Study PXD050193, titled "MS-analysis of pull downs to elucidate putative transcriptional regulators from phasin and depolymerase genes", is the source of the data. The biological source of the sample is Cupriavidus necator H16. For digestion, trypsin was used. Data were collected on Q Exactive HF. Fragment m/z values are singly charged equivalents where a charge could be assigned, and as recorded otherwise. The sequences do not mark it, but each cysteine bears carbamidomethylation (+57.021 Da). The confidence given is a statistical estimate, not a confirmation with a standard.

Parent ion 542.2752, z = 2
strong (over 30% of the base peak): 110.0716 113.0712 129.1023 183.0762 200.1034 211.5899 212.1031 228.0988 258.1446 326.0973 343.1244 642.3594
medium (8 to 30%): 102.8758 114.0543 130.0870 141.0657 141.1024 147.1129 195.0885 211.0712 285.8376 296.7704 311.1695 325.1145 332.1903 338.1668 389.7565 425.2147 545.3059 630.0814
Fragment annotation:
- 642.3594: y6
- 129.1023: y1-H2O
- 343.1244: b3
- 113.0712: a1
- 326.0973: b3-NH3
- 212.1031: internal-PN
- 228.0988: b2
- 200.1034: a2
- 147.1129: y1
- 325.1145: b3-H2O
- 311.1695: internal-VPN
- 141.0657: b1
- 332.1903: y3
- 425.2147: internal-PNVN
- 545.3059: y5
- 130.0870: y1-NH3
- 211.0712: b2-NH3
Possible sequences:
#1 (+26)-NSDVPNVNAK: 80%